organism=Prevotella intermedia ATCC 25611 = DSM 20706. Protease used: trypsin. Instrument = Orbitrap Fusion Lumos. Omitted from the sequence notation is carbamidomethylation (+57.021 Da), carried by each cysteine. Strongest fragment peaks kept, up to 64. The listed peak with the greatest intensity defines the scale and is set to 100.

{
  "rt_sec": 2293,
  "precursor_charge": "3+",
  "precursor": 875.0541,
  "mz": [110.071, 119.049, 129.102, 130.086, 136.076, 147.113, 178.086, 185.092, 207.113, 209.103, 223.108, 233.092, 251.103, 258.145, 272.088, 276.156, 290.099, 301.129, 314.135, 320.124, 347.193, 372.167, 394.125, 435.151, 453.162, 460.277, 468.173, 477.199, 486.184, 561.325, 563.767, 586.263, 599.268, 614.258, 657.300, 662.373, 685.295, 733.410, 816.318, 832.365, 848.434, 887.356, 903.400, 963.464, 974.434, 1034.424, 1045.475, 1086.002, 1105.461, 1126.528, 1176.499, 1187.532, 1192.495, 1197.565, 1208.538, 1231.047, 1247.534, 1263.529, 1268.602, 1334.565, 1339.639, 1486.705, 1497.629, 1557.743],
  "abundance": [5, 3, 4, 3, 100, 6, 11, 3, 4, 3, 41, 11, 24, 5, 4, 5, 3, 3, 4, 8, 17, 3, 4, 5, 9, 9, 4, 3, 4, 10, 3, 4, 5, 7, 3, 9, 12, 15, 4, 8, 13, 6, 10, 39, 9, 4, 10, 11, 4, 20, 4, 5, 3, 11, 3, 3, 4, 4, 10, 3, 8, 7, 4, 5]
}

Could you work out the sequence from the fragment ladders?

At charge 3+, a precursor m/z of 875.0541 gives a neutral mass of 2622.140 Da.

With water plus a proton (19.018) as the starting point, the y ladder from the C-terminus reads:
y1 147.113: +128.095 = K
y2 276.156: +129.043 = E
y3 347.193: +71.037 = A
y4 460.277: +113.084 = L/I
y5 561.325: +101.048 = T
y6 662.373: +101.048 = T
y7 733.410: +71.037 = A
y8 848.434: +115.024 = D
y9 963.464: +115.030 = maybe D
y10 1126.528: +163.064 = Y
y11 1197.565: +71.037 = A
y12 1268.602: +71.037 = A
y13 1339.639: +71.037 = A
y14 1486.705: +147.066 = F
y15 1557.743: +71.038 = A
End of the y ladder to MH+: 1065.40 = a gap of unknown composition

b-ion series, N-terminus onward, starting at 1.007 (a proton):
b2 251.103: +250.096 = a mass that would fit S + Y
b4 453.162: +202.059 = a mass that would fit A + M, or D + S
b(n) 1497.629: +1044.467 = a gap of unknown composition

Across the two ladders, b 453.162 to the complement of y 1557.743: 613.25 = a gap of unknown composition

Together the steps give (250.096 Da)(202.059 Da)(613.25 Da)AFAAAY(115.030 Da)DATTLAEK, with each open stretch written as its mass. Leu and Ile weigh the same, so both are written L.

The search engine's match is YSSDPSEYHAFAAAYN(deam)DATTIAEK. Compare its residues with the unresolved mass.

250.096 Da is YS, whose residues add up to 250.095.
202.059 Da is SD, whose residues add up to 202.059.
613.25 Da is PSEYH, whose residues add up to 613.250.
115.030 Da is N(deam), whose residues add up to 115.027.
Total: 2622.140 Da calculated, 2622.140 Da from the precursor.

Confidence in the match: 99%
Marked peaks: Imm-H (110.071); y1-H2O (129.102); y1-NH3 (130.086); Imm-Y (136.076); y1 (147.113); int(PS) (185.092); int(HA) (209.103); a2 (223.108); b2-H2O (233.092); b2 (251.103); y2-H2O (258.145); int(SSD-H2O) (272.088); y2 (276.156); int(SSD) (290.099); int(YH) (301.129); int(PSE) (314.135); b3-H2O (320.124); y3 (347.193); int(YHA) (372.167); int(YN(deam)D) (394.125); b4-H2O (435.151); b4 (453.162); y4 (460.277); int(PSEY) (477.199); y5 (561.325); y10++ (563.767); int(PSEYH) (614.258); y6 (662.373); int(PSEYHA) (685.295); y7 (733.410); y8 (848.434); y9 (963.464); y20++ (1086.002); y10 (1126.528); y11 (1197.565); y12 (1268.602); y13 (1339.639); y14 (1486.705); b14 (1497.629); y15 (1557.743)